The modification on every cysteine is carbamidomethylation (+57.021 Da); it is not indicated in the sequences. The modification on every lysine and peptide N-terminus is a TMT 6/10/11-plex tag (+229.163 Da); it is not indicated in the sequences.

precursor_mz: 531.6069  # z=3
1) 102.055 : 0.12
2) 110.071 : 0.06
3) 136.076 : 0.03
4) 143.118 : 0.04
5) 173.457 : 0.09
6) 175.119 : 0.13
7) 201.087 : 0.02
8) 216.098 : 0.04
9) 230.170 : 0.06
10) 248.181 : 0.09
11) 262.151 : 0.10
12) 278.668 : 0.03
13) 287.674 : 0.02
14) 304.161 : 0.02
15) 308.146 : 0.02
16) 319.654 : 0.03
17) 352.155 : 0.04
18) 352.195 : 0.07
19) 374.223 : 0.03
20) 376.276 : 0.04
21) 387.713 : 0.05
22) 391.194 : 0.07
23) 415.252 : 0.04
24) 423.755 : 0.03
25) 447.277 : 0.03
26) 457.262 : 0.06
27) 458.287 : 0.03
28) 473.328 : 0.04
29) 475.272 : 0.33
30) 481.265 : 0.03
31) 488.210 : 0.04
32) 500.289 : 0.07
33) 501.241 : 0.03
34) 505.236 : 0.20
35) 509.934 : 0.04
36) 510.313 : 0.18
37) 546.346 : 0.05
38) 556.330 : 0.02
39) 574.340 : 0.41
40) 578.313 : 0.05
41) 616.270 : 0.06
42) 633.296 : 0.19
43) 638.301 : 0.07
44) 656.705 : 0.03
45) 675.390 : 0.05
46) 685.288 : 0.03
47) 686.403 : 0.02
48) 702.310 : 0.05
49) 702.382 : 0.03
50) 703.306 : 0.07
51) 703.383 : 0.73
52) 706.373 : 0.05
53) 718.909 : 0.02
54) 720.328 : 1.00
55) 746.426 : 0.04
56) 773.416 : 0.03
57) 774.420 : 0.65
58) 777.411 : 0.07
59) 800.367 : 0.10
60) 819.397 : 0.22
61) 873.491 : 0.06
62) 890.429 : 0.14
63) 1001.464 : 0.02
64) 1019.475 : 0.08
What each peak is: y1 +R = 175.119; y2 +E = 304.161; y3 +S = 391.194; y4 +N = 505.236; y5 +Q = 633.296; y6 +S = 720.328; y7 +V = 819.397; y8 +A = 890.429; y9 +E = 1019.475; b2 +GS = 374.223; b3 +T = 475.272; b4 +V = 574.340; b5 +E = 703.383; b6 +A = 774.420; b7 +V = 873.491; y4-NH3 = 488.210; y5-NH3 = 616.270; y5-H2O(2+) = 308.146; y6-NH3 = 703.306; y6-NH3(2+) = 352.155; y9-H2O = 1001.464; y9-H2O(2+) = 501.241; b3-H2O = 457.262; b4-H2O = 556.330; a3 = 447.277; a4 = 546.346; a5 = 675.390; a6 = 746.426; int EA = 201.087; int SQ = 216.098; imm(E) = 102.055; intact tag = 230.170
Putative IDs:
1. GSTVEAVSQNSER 99%
Modified residues: only the fixed ones; Monoisotopic mass: 1591.8005 Da; Error: -1.0 ppm; Matched intensity: 75%; Backbone bonds with an ion: 11 of 12; Residues whose order the peaks leave open: G1-S2

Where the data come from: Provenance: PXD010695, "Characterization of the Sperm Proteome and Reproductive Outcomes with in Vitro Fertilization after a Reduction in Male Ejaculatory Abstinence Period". Species: Homo sapiens. Sample conditions: material: sperm from semen; clinical group: normal. For digestion, trypsin was used. MS instrument: Orbitrap Fusion | fragmentation: HCD.